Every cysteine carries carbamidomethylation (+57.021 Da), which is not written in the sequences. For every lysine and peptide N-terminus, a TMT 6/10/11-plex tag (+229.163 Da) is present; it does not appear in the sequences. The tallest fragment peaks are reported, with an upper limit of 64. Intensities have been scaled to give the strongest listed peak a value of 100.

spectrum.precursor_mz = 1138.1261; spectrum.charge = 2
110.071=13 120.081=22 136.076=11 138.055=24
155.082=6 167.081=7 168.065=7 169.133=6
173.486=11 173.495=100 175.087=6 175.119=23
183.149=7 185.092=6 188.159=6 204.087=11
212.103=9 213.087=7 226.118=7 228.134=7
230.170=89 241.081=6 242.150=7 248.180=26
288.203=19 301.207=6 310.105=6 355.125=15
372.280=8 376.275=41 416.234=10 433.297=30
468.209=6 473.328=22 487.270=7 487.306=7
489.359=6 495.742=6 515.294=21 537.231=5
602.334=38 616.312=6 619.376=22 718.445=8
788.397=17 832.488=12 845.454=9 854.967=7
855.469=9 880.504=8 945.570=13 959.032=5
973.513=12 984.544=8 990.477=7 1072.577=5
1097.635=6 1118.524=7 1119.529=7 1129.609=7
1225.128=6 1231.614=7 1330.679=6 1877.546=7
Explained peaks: 376.275 y1 | 433.297 y2 | 619.376 y3 | 718.445 y4 | 832.488 y5 | 945.570 y6 | 487.306 b3 | 602.334 b4 | 788.397 b6 | 990.477 b7 | 1118.524 b8 | 1231.614 b9 | 1330.679 b10 | 372.280 a2 | 1129.609 prec-NH3^2+ | 230.170 tag ion | 1119.529 b8 iso1
Top hit: GLSDGEW(ox)QLVLNVWGK (0.90)
Molecular formula: C99[13C]8H165N23[15N]2O29 | Monoisotopic mass: 2274.2414 Da | Error: -1.7 ppm | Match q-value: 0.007 | Order taken from the database: G1-S3, G5-E6

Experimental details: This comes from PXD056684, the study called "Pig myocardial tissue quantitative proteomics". Taxonomy: Sus scrofa domesticus. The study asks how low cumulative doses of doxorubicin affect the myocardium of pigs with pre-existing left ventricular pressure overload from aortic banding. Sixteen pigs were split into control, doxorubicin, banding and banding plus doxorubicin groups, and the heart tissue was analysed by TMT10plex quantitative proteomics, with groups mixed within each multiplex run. Conditions of this sample: strain: Large White; material: myocardial tissue. Enzyme used for proteolysis: trypsin. Fragmentation: HCD; instrument: Orbitrap Fusion.